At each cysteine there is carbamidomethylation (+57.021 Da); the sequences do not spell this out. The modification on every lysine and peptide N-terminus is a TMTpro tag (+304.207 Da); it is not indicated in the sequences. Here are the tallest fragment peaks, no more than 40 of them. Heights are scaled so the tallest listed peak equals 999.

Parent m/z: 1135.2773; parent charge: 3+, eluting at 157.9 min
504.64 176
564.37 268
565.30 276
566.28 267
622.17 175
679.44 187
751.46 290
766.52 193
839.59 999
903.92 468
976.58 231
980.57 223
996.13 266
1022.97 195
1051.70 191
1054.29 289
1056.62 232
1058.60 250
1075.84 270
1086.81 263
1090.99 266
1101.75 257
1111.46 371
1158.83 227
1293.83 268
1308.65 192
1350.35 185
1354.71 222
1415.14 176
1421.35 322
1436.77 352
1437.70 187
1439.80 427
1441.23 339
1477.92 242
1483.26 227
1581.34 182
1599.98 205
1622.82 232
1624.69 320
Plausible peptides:
#1 DAFITQAQEQQIELLEIPEHSDIK [strong]
Modifications: only the fixed ones
Chemical formula: C139[13C]14H245N33[15N]4O49
Intensity explained: 37%
Bond coverage: 12 of 23
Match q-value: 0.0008
Source protein: CWF19-like protein 1 (CWF19L1, Q69YN2)
Neutral mass: 3402.810 Da
Peaks accounted for:
504.64 176 ?
564.37 268 y2
565.30 276 y7++
566.28 267 ?
622.17 175 y8++
679.44 187 y3
751.46 290 b4
766.52 193 y4
839.59 999 b12++
903.92 468 b13++
976.58 231 ?
980.57 223 b6
996.13 266 ?
1022.97 195 ?
1051.70 191 b7
1054.29 289 ?
1056.62 232 ?
1058.60 250 ?
1075.84 270 ?
1086.81 263 ?
1090.99 266 ?
1101.75 257 ?
1111.46 371 ?
1158.83 227 ?
1293.83 268 ?
1308.65 192 b9
1350.35 185 ?
1354.71 222 ?
1415.14 176 ?
1421.35 322 ?
1436.77 352 b10
1437.70 187 b10 isotope
1439.80 427 ?
1441.23 339 ?
1477.92 242 ?
1483.26 227 ?
1581.34 182 ?
1599.98 205 ?
1622.82 232 ?
1624.69 320 ?

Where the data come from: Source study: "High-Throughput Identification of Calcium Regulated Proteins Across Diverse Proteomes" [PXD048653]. Species sampled: Homo sapiens. Recorded for this sample: strain: HEK293T; material: cell lysate, soluble fraction after heating; treatment: thermal gradient 42-62 °C (PISA); fraction: 2. The protease here was trypsin. Acquisition details: instrument Orbitrap Eclipse, fragmentation CID. Low-resolution MS/MS; allow 0.5 m/z on fragment masses.